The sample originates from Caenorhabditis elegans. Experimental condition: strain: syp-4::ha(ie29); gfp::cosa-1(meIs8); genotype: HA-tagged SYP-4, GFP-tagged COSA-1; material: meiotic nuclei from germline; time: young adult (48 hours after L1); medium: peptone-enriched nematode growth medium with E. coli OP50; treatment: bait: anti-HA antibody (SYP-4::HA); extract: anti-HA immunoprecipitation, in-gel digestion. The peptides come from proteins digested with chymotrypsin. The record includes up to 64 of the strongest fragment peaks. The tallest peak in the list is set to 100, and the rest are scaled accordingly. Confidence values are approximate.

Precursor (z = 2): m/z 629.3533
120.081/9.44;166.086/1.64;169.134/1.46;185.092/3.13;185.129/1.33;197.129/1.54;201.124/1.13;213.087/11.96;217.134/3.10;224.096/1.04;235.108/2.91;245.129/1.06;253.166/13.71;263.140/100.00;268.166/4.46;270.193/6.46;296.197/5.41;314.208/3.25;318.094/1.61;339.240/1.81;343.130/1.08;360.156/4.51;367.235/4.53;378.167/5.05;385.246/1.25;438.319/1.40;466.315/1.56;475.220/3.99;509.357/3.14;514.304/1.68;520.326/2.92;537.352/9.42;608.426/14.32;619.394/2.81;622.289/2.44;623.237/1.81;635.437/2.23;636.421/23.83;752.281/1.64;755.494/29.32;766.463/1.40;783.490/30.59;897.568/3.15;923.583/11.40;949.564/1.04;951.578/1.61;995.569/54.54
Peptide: LRPVAVFPDPF
Conf.: almost certain
Chemical formula: C62H92N14O14
Calculated mass: 1256.6917 Da
Matched intensity: 88%
Bond coverage: 8 of 10
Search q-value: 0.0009
Measured neutral mass: 1256.692 Da
Order not fixed by the main ion series: L1-R2, P3-V4
Peaks accounted for: 120.081 [imm F], 166.086 [y1], 169.134 [internal-PV-CO], 185.092 [internal-PD-CO], 197.129 [internal-PV], 213.087 [internal-PD], 245.129 [y2-H2O], 253.166 [b2-NH3], 263.140 [y2], 268.166 [internal-PVA], 270.193 [b2], 360.156 [y3-H2O], 367.235 [internal-PVAV], 378.167 [y3], 438.319 [a4], 466.315 [b4], 475.220 [y4], 509.357 [a5], 514.304 [internal-PVAVF], 520.326 [b5-NH3], 537.352 [b5], 608.426 [a6], 619.394 [b6-NH3], 622.289 [y5], 636.421 [b6], 755.494 [a7], 766.463 [b7-NH3], 783.490 [b7], 995.569 [b9]